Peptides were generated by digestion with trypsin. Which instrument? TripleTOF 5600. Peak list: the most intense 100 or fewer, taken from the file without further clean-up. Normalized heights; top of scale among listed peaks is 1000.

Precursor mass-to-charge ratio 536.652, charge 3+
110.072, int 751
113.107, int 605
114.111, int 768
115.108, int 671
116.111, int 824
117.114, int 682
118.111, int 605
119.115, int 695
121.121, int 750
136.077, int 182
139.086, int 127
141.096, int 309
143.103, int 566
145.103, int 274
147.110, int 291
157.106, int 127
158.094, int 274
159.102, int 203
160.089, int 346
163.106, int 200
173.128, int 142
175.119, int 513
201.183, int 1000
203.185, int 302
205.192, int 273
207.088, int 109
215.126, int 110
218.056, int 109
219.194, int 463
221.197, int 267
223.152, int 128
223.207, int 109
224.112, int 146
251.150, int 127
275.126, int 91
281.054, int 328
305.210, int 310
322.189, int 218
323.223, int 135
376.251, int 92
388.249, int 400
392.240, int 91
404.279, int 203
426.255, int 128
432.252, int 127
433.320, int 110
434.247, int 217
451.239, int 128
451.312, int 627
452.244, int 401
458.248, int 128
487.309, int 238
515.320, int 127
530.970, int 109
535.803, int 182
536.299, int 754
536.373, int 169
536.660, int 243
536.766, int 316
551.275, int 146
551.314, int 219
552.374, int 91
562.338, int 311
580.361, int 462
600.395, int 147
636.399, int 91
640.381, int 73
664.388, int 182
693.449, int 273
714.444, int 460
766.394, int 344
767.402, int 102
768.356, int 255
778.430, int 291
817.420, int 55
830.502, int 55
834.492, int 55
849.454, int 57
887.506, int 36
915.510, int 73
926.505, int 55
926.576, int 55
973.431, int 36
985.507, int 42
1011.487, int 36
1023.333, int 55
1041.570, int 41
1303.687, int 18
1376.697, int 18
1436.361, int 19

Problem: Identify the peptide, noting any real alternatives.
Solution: {"(itraq8)-M(ox)VINHLEK(itraq8)": "99%"}

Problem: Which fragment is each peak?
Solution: 451.31: y1; 580.36: y2; 693.45: y3; 830.50: y4; 452.24: b1; 551.31: b2; 664.39: b3; 778.43: b4; 915.51: b5; 458.25: b5++; 562.34: y2-H2O; 600.40: b3-CH4SO; 714.44: b4-CH4SO; 636.40: a3; 887.51: a5; 530.97: p-NH3+++; 110.07: H immonium; 305.21: tag ion; 113.11: reporter ion; 114.11: reporter ion; 115.11: reporter ion; 116.11: reporter ion; 117.11: reporter ion; 118.11: reporter ion; 119.12: reporter ion; 121.12: reporter ion